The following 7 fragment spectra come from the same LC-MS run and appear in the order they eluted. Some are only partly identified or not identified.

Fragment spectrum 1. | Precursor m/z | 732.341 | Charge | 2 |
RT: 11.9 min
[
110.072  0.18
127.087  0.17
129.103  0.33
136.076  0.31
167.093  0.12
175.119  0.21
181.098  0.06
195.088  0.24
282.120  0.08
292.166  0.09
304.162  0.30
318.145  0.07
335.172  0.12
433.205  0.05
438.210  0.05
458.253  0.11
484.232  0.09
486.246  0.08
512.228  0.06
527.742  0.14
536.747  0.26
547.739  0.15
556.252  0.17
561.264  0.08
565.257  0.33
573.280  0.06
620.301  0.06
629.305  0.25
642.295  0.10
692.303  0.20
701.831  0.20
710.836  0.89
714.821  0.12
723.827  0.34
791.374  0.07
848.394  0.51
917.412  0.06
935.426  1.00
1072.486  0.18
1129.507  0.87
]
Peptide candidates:
1. [Carbamyl]-YKGHSGVMQEER (confidence 70%)
2. YK[Carbamyl]GHSGVMQEER (confidence 15%)
The fragments leave the site open.
Neutral mass: 1462.667 Da
Assigned peaks (first sequence): imm. H = 110.072, imm. Y = 136.076, internal GH-CO = 167.093, y1 = 175.119, internal GH = 195.088, internal GHS = 282.120, y2 = 304.162, b2-NH3 = 318.145, b2 = 335.172, y3 = 433.205, b4-NH3 = 512.228, y9-H2O^2 = 527.742, y9^2 = 536.747, y10-H2O^2 = 556.252, y4 = 561.264, y10^2 = 565.257, y11-H2O^2 = 620.301, y11^2 = 629.305, y5 = 692.303, prec-NH3^2 = 723.827, y6 = 791.374, y7 = 848.394, y8-H2O = 917.412, y8 = 935.426, y9 = 1072.486, y10 = 1129.507

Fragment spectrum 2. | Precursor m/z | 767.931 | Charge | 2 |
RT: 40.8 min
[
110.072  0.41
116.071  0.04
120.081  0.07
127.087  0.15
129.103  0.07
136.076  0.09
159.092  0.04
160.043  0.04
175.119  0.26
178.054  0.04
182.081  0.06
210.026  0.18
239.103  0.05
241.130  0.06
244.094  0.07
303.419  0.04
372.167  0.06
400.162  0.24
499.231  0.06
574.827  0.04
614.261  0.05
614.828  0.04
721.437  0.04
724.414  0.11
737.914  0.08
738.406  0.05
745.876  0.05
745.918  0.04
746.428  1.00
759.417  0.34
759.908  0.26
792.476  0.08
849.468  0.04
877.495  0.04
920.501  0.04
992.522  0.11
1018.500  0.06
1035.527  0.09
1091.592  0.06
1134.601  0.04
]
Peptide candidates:
1. TREWFLLTK[Carbamyl]AAR (confidence 40%)
Neutral mass: 1533.847 Da
Assigned peaks: imm. F = 120.081, imm. W = 159.092, y1 = 175.119, b2-NH3 = 241.130, y9^2 = 574.827, prec-NH3^2 = 759.417

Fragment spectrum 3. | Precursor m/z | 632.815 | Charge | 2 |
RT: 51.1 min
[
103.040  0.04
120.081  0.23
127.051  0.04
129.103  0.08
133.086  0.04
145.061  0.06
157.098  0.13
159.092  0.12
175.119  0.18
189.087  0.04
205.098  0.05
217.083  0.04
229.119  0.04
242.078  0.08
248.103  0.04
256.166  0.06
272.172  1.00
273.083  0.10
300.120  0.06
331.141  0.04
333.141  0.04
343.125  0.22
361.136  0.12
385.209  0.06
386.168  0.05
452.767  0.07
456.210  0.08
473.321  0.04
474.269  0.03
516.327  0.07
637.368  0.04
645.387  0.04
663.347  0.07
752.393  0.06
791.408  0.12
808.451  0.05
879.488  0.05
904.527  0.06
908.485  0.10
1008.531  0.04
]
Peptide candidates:
1. [Carbamyl]-TDTLQYLDPR (confidence 90%)
Theoretical neutral mass: 1263.6095 Da | Bond coverage: 6 of 9 | Neutral mass: 1263.615 Da
Assigned peaks: b1 = 145.061, y1 = 175.119, internal DT-CO = 189.087, internal DT = 217.083, internal LD = 229.119, b2-H2O = 242.078, y2 = 272.172, a3 = 333.141, b3-H2O = 343.125, b3 = 361.136, b4-H2O = 456.210, y5 = 663.347, y6 = 791.408

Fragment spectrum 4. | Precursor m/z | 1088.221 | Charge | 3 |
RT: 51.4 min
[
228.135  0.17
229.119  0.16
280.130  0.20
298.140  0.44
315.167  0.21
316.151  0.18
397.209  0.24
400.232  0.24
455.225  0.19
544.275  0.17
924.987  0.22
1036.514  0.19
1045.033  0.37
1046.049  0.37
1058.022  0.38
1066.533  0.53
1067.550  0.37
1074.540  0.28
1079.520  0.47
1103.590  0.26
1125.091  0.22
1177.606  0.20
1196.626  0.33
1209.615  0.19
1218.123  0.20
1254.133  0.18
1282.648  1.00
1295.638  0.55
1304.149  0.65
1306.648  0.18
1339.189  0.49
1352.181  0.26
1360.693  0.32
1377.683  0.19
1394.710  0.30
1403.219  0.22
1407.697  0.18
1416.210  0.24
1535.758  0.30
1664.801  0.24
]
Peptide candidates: none found
Neutral mass: 3261.641 Da

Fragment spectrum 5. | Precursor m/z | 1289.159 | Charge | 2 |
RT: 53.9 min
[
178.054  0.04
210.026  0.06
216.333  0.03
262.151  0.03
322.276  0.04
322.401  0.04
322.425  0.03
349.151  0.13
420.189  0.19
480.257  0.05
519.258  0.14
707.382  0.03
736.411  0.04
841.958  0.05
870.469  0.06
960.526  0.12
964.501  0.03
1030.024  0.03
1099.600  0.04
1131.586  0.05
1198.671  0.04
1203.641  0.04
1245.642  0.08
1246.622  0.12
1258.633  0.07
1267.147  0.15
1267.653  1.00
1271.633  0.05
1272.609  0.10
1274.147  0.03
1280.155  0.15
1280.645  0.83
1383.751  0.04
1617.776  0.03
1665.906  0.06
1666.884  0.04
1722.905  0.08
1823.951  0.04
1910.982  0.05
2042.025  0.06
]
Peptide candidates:
1. [Carbamyl]-TFGAVMSTGPNAGQVRGPVQVAFSR (confidence 40%)
Neutral mass: 2576.303 Da
Assigned peaks: y2 = 262.151, b3 = 349.151, b4 = 420.189, y4 = 480.257, b5 = 519.258, y6 = 707.382, y14^2 = 736.411, y16^2 = 841.958, y17^2 = 870.469, y9 = 960.526, y19^2 = 964.501, y20^2 = 1030.024, y10-NH3 = 1099.600, y11-NH3 = 1198.671, prec-H2O^2 = 1280.155, prec-NH3^2 = 1280.645, y13-NH3 = 1383.751, b16 = 1617.776, y17-NH3 = 1722.905, y18-NH3 = 1823.951, y19-NH3 = 1910.982, y20-NH3 = 2042.025

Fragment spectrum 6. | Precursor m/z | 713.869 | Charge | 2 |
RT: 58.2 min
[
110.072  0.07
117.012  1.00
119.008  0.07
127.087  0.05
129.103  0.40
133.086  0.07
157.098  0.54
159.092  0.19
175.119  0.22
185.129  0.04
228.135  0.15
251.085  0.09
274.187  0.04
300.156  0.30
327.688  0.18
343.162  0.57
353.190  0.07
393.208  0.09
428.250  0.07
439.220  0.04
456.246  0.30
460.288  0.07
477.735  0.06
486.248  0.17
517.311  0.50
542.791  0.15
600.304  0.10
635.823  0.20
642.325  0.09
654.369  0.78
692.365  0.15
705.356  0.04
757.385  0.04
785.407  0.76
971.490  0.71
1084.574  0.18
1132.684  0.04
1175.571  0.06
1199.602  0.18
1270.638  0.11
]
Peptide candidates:
1. [Carbamyl]-IADLWMHGSVVR (confidence 90%)
Theoretical neutral mass: 1425.7187 Da | Bond coverage: 10 of 11 | Neutral mass: 1425.723 Da
Assigned peaks: imm. H = 110.072, a1 = 129.103, b1 = 157.098, imm. W = 159.092, y1 = 175.119, b2 = 228.135, y2 = 274.187, internal ADL = 300.156, y6^2 = 327.688, b3 = 343.162, y7^2 = 393.208, a4 = 428.250, b4 = 456.246, y4 = 460.288, y8-NH3^2 = 477.735, y8^2 = 486.248, y5 = 517.311, y9^2 = 542.791, y10^2 = 600.304, y11^2 = 635.823, b5 = 642.325, y6 = 654.369, prec-NH3^2 = 705.356, y7 = 785.407, y8 = 971.490, y9 = 1084.574, y10 = 1199.602, y11 = 1270.638

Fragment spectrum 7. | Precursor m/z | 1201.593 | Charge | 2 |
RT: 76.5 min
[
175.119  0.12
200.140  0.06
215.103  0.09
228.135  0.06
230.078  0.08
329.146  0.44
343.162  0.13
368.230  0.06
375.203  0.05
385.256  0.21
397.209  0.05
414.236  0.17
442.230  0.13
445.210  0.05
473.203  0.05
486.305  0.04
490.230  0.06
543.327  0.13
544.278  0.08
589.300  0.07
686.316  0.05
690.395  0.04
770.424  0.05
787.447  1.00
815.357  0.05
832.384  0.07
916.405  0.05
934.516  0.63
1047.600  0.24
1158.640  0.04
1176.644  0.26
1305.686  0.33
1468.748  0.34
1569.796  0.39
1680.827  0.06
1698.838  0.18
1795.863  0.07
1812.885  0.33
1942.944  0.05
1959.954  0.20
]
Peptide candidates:
1. VDNLFNETYEEIFPFGTPIR selected as M+1 (confidence 99%)
Theoretical neutral mass: 2400.1638 Da | Bond coverage: 17 of 19 | Neutral mass: 2401.171 Da (M+1 peak)
Assigned peaks: y1 = 175.119, internal NL-CO = 200.140, b2 = 215.103, internal NL = 228.135, internal DN = 230.078, b3 = 329.146, internal DNL = 343.162, y3-NH3 = 368.230, internal NLF = 375.203, y3 = 385.256, a4 = 414.236, b4 = 442.230, y4 = 486.305, internal DNLF = 490.230, y5 = 543.327, b5 = 589.300, b6-NH3 = 686.316, y6 = 690.395, y7-NH3 = 770.424, y7 = 787.447, b7-NH3 = 815.357, b7 = 832.384, b8-NH3 = 916.405, y8 = 934.516, y9 = 1047.600, y10-H2O = 1158.640, y10 = 1176.644, y11 = 1305.686, y12 = 1468.748, y13 = 1569.796, y14-H2O = 1680.827, y14 = 1698.838, y15-NH3 = 1795.863, y15 = 1812.885, y16 = 1959.954

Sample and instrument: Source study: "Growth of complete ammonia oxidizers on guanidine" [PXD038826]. This sample is of Candidatus Nitrospira inopinata origin. Proteomics of the comammox bacterium Nitrospira inopinata grown on guanidine or ammonium as sole substrate. The design compares protein expression between the two substrate treatments, with replicate cultures. The protein sample was treated with trypsin for digestion. Instrument: Q Exactive HF (fragmentation by HCD).